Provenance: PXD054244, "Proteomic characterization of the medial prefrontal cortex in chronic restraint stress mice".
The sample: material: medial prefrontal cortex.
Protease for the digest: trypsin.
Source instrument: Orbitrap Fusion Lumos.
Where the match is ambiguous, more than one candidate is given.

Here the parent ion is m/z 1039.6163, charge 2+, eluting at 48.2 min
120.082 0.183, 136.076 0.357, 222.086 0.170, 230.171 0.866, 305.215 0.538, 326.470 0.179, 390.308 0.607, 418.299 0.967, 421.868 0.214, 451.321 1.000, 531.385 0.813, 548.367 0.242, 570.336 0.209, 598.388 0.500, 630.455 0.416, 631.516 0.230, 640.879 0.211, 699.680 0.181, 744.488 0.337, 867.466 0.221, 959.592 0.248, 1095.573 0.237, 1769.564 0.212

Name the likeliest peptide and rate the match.
(tmtpro)-ILVNSQYTASVFK(tmtpro) (prob. 0.99)

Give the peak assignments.
120.082 is imm F; 136.076 is imm Y; 305.215 is intact tag; 390.308 is a1; 418.299 is b1; 451.321 is y1; 531.385 is b2; 598.388 is y2; 630.455 is b3; 744.488 is b4; 959.592 is b6